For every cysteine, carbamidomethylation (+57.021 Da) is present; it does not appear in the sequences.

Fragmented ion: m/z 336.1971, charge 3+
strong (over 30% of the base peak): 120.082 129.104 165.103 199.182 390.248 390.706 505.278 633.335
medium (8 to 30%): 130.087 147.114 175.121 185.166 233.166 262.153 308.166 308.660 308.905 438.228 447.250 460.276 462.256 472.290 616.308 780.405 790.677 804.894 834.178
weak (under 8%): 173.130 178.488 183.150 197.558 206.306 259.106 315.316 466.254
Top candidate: LIFQDKSR
Confidence in the match: 0.99
Mods: none
Formula: C45H75N13O13
Monoisotopic mass: 1005.5607 Da
Precursor error: +8.7 ppm
Matched intensity: 67%
Source protein: Putative methyltransferase NSUN7 (NSUN7, Q8NE18)
Protein positions: 272-279
Precursor neutral mass: 1005.569 Da
Peak annotations: 120.082 immonium F; 175.121 y_1; 199.182 a_2; 262.153 y_2; 308.166 y_5-H2O++; 308.660 y_5-NH3++; 390.248 y_3; 390.706 y_6++; 447.250 y_7++; 505.278 y_4; 616.308 y_5-NH3; 633.335 y_5; 780.405 y_6

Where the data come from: The sample was prepared from Homo sapiens. The enzyme used for digestion was trypsin. Ion dissociation was performed by HCD.